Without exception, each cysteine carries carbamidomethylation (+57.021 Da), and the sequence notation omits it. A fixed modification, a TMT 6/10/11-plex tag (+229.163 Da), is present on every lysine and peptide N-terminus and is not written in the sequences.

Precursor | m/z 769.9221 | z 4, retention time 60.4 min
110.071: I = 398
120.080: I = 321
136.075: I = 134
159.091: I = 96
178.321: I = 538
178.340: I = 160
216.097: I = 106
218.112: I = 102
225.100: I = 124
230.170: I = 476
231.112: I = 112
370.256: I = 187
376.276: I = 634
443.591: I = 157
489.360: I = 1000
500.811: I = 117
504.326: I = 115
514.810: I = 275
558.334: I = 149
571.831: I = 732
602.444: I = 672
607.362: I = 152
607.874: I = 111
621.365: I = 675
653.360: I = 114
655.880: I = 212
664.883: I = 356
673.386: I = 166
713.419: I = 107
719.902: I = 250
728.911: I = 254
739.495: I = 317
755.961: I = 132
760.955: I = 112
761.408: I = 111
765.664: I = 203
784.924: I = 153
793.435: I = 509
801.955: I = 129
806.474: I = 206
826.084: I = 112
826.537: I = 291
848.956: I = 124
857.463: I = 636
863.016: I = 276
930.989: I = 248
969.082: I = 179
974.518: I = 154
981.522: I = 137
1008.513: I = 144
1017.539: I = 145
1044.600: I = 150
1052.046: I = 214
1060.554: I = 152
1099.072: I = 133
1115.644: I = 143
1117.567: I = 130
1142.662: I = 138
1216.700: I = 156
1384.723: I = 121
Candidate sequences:
  AKGPSENVSQEQFTASMSHLLK (confidence 0.99)
Calculated mass: 3075.6632 Da
Mass error: -1.3 ppm
Matched intensity: 72%
Backbone bonds with an ion: 16 of 21
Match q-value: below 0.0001
Source protein: MTOR-associated protein MEAK7 (MEAK7, Q6P9B6)
Position in protein: 79-100
Observed mass: 3075.659 Da
Order not shown by the fragments: A1-E6
Peaks accounted for:
489.360 y2
571.831 b7^2
621.365 b8^2
602.444 y3
857.463 b12^2
376.276 y1
793.435 b11^2
230.170 tag ion
110.071 immonium H
664.883 b9^2
120.080 immonium F
739.495 y4
826.537 y5
514.810 b6^2
728.911 b10^2
719.902 b10-H2O^2
930.989 b13^2
1052.046 b16-NH3^2
655.880 b9-H2O^2
765.664 precursor-NH3^4
370.256 y4^2
673.386 y10-H2O^2
1216.700 y9
784.924 b11-NH3^2
1060.554 b16^2
1044.600 y7
1115.644 y8
1142.662 b7
981.522 b14^2
1117.567 b17-NH3^2
225.100 int(SH)
848.956 b12-NH3^2
216.097 int(SQ)

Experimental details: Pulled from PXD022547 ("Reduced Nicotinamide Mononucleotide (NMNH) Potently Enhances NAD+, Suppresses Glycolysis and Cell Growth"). The biological source of the sample is Homo sapiens. Sample conditions: material: cultured cells. Proteolysis: trypsin. The spectra come from Orbitrap Fusion Lumos, and fragmentation was by HCD.